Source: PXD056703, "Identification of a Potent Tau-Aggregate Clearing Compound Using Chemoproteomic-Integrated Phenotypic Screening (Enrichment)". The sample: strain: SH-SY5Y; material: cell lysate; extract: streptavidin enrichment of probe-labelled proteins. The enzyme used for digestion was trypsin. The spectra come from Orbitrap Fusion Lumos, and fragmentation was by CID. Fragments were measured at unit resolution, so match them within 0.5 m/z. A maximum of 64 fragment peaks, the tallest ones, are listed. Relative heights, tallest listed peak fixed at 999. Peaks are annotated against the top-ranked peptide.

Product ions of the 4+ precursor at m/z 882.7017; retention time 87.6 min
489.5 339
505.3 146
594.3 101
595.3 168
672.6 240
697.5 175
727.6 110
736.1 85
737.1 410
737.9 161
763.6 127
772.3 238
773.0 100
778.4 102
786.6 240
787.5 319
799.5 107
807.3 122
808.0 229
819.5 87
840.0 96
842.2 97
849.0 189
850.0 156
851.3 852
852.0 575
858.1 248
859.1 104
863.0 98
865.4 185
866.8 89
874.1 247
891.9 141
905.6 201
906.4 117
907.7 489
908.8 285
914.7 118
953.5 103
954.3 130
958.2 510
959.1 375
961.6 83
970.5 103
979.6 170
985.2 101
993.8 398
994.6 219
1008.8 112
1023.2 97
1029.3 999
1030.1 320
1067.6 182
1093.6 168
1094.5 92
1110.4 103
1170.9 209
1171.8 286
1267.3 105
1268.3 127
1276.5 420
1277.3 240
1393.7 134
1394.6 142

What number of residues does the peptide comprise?
Residue count: 27.

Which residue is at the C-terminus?
K, that is, lysine.

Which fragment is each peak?
y2 at 505.3; y6 2+ at 489.5; y8 2+ at 594.3; y10 2+ at 737.1; y11 2+ at 786.6; y13 2+ at 907.7; y14 2+ at 958.2; y15 2+ at 993.8; y16 2+ at 1029.3; b13 2+ at 807.3; b14 2+ at 858.1; b15 2+ at 914.7; b19 2+ at 1170.9; b21 2+ at 1276.5; b25 3+ at 1008.8; b15-H2O 2+ at 905.6; b21-H2O 2+ at 1267.3; b21 3+ or y12 2+ at 851.3

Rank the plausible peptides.
EAENPEGEEK[+229.1629]EAATLEVERPLPM[+15.9949]EVEK[+229.1629] (99%)

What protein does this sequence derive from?
Hepatoma-derived growth factor (HDGF, P51858), residues 171 to 197.